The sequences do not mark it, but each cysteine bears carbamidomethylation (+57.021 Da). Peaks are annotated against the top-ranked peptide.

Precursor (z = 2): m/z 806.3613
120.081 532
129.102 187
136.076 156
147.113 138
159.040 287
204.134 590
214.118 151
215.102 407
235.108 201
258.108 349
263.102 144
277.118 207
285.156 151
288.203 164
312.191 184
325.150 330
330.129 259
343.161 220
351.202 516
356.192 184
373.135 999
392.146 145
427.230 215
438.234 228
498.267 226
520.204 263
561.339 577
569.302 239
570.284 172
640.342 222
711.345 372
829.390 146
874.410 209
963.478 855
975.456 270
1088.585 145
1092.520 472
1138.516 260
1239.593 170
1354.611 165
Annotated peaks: 147.113 = y1 +K; 204.134 = y2 +G; 351.202 = y3 +F; 561.339 = y5 +PI; 963.478 = y9; 1092.520 = y10 +E; 1239.593 = y11 +F; 1354.611 = y12 +D; 159.040 = b1 +[+43.0058]-D; 258.108 = b2 +V; 373.135 = b3 +D; 520.204 = b4 +F; 129.102 = y1-H2O; 215.102 = internal VD; 235.108 = internal DF-CO; 263.102 = internal DF; 277.118 = internal FE; 392.146 = internal DFE; 120.081 = immonium F
Possible peptides:
- [+43.0058]-DVDFEGTDEPIFGK (confidence 99%)
Mods: carbamylation on the N-terminus
Cleavages seen: 9 of 13
Source protein: Exosome RNA helicase MTR4 (MTREX, P42285)
Stretches of unproven order: G6-E9, P10-I11

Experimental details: Source species: Homo sapiens. Sample conditions: material: cells; strain: 143B.TK- and its rho0 derivative (mixed); method: SILAC labelling, Q Exactive; silac mix: rho0 cells versus parental 143B.TK- cells. Digestion of the proteins employed trypsin. Fragmentation technique: HCD.